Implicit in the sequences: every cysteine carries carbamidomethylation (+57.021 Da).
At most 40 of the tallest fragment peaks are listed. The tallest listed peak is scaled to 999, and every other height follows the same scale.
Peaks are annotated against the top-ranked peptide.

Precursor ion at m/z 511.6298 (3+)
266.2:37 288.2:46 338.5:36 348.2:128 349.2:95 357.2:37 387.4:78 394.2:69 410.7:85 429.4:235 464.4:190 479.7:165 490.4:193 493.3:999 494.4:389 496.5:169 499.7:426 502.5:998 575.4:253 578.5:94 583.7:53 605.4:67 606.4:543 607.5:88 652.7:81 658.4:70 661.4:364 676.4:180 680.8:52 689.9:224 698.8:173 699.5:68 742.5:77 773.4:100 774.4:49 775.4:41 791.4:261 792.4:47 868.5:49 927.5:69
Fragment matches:
575.4	y5
288.2	y5^2+
676.4	y6 +T
791.4	y7 +D
927.5	y8 +K[Label:13C(6)15N(2)]
464.4	y8^2+
266.2	b2 +R[Label:13C(6)15N(4)]V
394.2	b3 +Q
493.3	b4 +V
606.4	b5 +I
742.5	b6 +K[Label:13C(6)15N(2)]
429.4	b7^2+ +D
479.7	b8^2+ +T
661.4	b11^2+ +PEH
689.9	b12^2+ +G
658.4	y6-H2O
773.4	y7-H2O
387.4	y7-H2O^2+
578.5	a5
494.4	b4 M+1
607.5	b5 M+1
792.4	y7 M+1
Peptide candidates:
- R[Label:13C(6)15N(4)]VQVIK[Label:13C(6)15N(2)]DTPEHGK[Label:13C(6)15N(2)], 99%
Elemental formula: C47[13C]18H111N13[15N]8O20
Theoretical neutral mass: 1531.8681 Da
Mass error: -0.3 ppm
Backbone bonds with an ion: 9 of 12
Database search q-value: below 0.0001
Source protein: Probable malate:quinone oxidoreductase 2 (mqo2, P65424)
Organism: Staphylococcus aureus
Neutral mass: 1531.868 Da
Residues whose order the peaks leave open: R1-V2, P9-H11

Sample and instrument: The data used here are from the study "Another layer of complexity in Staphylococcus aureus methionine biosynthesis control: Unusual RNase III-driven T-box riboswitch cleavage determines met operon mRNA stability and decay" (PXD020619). Derived from Staphylococcus aureus subsp. aureus str. Newman. Sample conditions: strain: Newman; material: cells; medium: chemically defined medium without methionine; treatment: methionine addition after methionine deprivation; dose: 10 mM methionine. Digestion enzyme: trypsin. Fragment tolerance: 0.5 m/z.